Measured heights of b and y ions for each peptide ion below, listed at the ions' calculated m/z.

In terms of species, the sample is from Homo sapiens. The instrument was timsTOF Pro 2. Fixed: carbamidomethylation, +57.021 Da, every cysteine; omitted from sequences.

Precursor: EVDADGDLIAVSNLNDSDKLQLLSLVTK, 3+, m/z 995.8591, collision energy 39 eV
[344.145, 368] <b3>
[530.209, 815] <b5>
[587.231, 126] <b6>
[672.909, 344] <y12(2+)>
[702.258, 574] <b7>
[773.513, 149] <y7>
[787.443, 517] <y14(2+)>
[815.342, 390] <b8>
[901.007, 459] <y16(2+)>
[928.426, 264] <b9>
[944.523, 505] <y17(2+)>
[994.057, 436] <y18(2+)>
[1029.576, 505] <y19(2+)>
[1086.118, 344] <y20(2+)>
[1098.531, 436] <b11>
[1107.032, 655] <b21(2+)>
[1142.660, 999] <y21(2+)>
[1142.751, 735] <y10>
[1185.563, 689] <b12>
[1200.173, 241] <y22(2+)>
[1228.684, 678] <y23(2+)>
[1286.197, 402] <y24(2+)>
[1320.174, 321] <b25(2+)>
[1344.810, 333] <y12>
[1379.229, 321] <y26(2+)>
[1420.232, 930] <b27(2+)>

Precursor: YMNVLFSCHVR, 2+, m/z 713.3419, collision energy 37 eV
[295.111, 354] <b2>
[409.154, 434] <b3>
[411.246, 87] <y3>
[508.222, 376] <b4>
[571.277, 98] <y4>
[621.307, 303] <b5>
[658.309, 999] <y5>
[805.377, 237] <y6>
[855.407, 208] <b7>
[918.461, 427] <y7>
[1017.530, 36] <y8>
[1131.573, 139] <y9>
[1152.496, 208] <b9>
[1251.565, 193] <b10>
[1262.613, 168] <y10>

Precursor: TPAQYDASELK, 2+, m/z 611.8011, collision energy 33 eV
[199.108, 84] <b2>
[260.197, 270] <y2>
[270.145, 232] <b3>
[389.239, 182] <y3>
[398.203, 252] <b4>
[476.271, 495] <y4>
[547.309, 544] <y5>
[561.267, 835] <b5>
[662.336, 623] <y6>
[676.294, 134] <b6>
[747.331, 132] <b7>
[825.399, 999] <y7>
[834.363, 56] <b8>
[953.457, 471] <y8>
[963.405, 70] <b9>
[1024.495, 706] <y9>
[1076.490, 43] <b10>
[1121.547, 135] <y10>

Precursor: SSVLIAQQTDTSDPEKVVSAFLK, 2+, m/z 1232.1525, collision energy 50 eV
[387.224, 352] <b4>
[500.308, 605] <b5>
[571.345, 310] <b6>
[664.403, 366] <y6>
[763.471, 718] <y7>
[891.566, 985] <y8>
[1117.662, 999] <y10>
[1231.616, 352] <b12>
[1232.688, 647] <y11>
[1319.721, 310] <y12>

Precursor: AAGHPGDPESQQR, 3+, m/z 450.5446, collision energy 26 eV
[303.178, 437] <y2>
[337.162, 468] <b4>
[372.685, 103] <y6(2+)>
[431.236, 252] <y3>
[434.215, 45] <b5>
[491.236, 149] <b6>
[507.236, 171] <y9(2+)>
[518.268, 999] <y4>
[588.257, 225] <b12(2+)>
[604.276, 103] <y11(2+)>
[606.263, 954] <b7>
[647.311, 297] <y5>
[703.316, 135] <b8>
[744.363, 171] <y6>
[916.412, 50] <y8>
[1013.465, 248] <y9>

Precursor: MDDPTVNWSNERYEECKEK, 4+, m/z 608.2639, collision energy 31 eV
[247.075, 192] <b2>
[276.155, 248] <y2>
[362.102, 464] <b3>
[404.250, 999] <y3>
[459.154, 743] <b4>
[560.202, 232] <b5>
[564.281, 168] <y4>
[571.269, 576] <y8(2+)>
[659.271, 224] <b6>
[692.812, 440] <y10(2+)>
[693.324, 272] <y5>
[736.328, 320] <y11(2+)>
[773.313, 192] <b7>
[829.367, 424] <y12(2+)>
[886.389, 480] <y13(2+)>
[935.923, 376] <y14(2+)>
[985.430, 88] <y7>
[986.447, 448] <y15(2+)>
[1141.531, 448] <y8>
[1270.573, 184] <y9>

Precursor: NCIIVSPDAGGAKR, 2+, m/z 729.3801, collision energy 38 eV
[275.081, 258] <b2>
[374.251, 112] <y3>
[388.165, 999] <b3>
[501.249, 317] <b4>
[559.331, 117] <y6>
[600.317, 107] <b5>
[771.411, 175] <y8>
[858.443, 205] <y9>
[957.511, 268] <y10>
[1070.595, 136] <y11>
[1183.679, 54] <y12>